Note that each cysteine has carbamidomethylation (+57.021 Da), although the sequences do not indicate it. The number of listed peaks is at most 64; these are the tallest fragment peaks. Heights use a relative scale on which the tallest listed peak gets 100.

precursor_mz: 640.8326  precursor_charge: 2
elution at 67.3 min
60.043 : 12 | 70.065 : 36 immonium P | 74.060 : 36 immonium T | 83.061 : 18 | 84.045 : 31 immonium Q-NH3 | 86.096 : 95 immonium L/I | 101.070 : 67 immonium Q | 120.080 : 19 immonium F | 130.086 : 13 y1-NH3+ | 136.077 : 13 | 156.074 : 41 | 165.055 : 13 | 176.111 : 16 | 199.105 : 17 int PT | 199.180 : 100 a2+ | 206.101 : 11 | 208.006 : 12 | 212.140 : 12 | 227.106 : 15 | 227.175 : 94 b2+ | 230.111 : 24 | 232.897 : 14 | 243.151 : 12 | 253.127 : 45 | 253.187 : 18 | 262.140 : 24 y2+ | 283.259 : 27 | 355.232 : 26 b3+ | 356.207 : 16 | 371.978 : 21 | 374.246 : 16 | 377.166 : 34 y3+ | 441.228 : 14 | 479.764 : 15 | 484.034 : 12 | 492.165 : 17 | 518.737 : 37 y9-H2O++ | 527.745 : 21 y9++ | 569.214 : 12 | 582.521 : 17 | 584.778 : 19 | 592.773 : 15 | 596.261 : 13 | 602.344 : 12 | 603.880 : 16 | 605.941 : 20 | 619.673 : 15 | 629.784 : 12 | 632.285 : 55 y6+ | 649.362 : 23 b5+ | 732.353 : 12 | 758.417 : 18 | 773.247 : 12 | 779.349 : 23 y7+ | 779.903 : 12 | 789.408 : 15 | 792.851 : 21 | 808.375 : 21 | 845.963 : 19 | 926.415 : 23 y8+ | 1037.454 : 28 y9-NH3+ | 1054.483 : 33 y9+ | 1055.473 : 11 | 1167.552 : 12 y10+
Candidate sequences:
1. IIQFFGPTN[+0.9840]DK (confident, 98%)
PTMs: deamidation on N9
Calculated monoisotopic mass: 1279.6449 Da
Matched intensity: 55%
Cleavages seen: 7 of 10

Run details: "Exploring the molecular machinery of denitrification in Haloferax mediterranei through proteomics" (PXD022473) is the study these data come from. The specimen is from Haloferax mediterranei ATCC 33500. Conditions of this sample: strain: R-4 (ATCC 33500); material: membrane fraction (detergent micelles); genotype: wild type; treatment: anaerobic with 50 mM nitrate (denitrifying); time: 6 days anaerobic incubation; medium: 20% salt water with 0.5% yeast extract; extract: Triton X-100 solubilised membrane proteins; method: reversed-phase peptide LC, positive ESI QTOF, Auto MS/MS. Digestion of the proteins employed trypsin. Ion dissociation was performed by CID.